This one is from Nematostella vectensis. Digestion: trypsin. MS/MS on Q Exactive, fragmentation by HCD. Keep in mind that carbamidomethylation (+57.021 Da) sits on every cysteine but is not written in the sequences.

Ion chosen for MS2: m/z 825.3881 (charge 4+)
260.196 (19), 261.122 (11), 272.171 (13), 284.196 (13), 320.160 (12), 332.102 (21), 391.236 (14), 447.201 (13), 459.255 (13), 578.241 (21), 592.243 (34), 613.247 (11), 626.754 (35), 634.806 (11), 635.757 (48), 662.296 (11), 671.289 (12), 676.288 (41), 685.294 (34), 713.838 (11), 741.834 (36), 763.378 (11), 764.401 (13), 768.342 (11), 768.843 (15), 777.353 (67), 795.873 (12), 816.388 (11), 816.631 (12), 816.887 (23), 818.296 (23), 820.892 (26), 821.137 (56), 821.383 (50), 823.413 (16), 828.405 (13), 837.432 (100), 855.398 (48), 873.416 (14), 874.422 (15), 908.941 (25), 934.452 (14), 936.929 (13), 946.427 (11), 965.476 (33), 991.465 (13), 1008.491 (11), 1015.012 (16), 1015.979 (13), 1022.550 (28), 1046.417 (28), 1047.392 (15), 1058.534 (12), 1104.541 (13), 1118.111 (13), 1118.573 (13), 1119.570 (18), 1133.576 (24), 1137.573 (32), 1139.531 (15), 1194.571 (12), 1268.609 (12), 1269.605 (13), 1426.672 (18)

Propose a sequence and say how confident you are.
* CGNKNEDLDHSVLAVGYGTMDGKPYWMIK [99%]

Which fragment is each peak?
mz,ion
260.196,y2
391.236,y3
837.432,y6
1022.550,y8
1137.573,y9
1268.609,y10
634.806,y10++
1426.672,y12
713.838,y12++
873.416,y15++
908.941,y16++
965.476,y17++
1015.012,y18++
1058.534,y19++
332.102,b3
818.296,b7
1046.417,b9
592.243,b10++
635.757,b11++
685.294,b12++
741.834,b13++
777.353,b14++
855.398,b16++
936.929,b17++
1015.979,b19++
821.383,b23+++
1119.570,y9-H2O
626.754,b11-H2O++
676.288,b12-H2O++
768.342,b14-H2O++
768.843,b14-NH3++
820.892,precursor-H2O++++
821.137,precursor-NH3++++
261.122,int PY
284.196,int VLA
320.160,int VGY
447.201,int PYW
578.241,int PYWM
1269.605,y10 13C

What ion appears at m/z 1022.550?
Peak m/z 1022.550 -> y8: the last 8 residues (GKPYWMIK), charge 1+.

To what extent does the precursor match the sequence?
The error is -0.7 ppm, given a calculated m/z of 825.3887.

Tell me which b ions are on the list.
b3, b7, b9, b10, b11, b12, b13, b14, b16, b17, b19 and b23.

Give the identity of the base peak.
Assignment for m/z 837.432: y6, i.e. the last 6 residues (PYWMIK), charge 1+.